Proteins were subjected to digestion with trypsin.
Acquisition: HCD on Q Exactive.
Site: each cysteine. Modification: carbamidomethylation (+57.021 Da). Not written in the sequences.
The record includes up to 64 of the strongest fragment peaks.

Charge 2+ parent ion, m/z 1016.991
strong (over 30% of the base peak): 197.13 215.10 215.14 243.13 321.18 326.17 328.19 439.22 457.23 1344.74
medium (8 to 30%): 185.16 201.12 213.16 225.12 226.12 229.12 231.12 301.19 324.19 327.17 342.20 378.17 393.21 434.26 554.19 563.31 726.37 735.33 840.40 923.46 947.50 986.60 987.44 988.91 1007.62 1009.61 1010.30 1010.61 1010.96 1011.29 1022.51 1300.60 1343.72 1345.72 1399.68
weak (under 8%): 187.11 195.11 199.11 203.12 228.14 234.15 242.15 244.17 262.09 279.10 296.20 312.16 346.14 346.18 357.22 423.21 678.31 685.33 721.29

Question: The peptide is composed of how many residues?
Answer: It contains 17 residues.

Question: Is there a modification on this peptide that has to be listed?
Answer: Yes. Modification entry: oxidation on M10.

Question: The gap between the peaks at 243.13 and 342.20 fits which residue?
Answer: The two peaks differ by 99.07; this matches valine (V), residue mass 99.07.

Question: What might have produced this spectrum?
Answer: EIVDIVDYVM[Oxidation]NYEISSK (99%)

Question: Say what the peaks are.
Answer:
215.14  a2
225.12  b2-H2O
234.15  y2
243.13  b2
321.18  y3
324.19  b3-H2O
328.19  internal IVD
342.20  b3
378.17  internal VDY
434.26  y4
439.22  b4-H2O
457.23  b4
554.19  internal M[Oxidation]NYE
563.31  y5
726.37  y6
840.40  y7
987.44  y8
1022.51  y9-CH4SO
1399.68  y12-CH4SO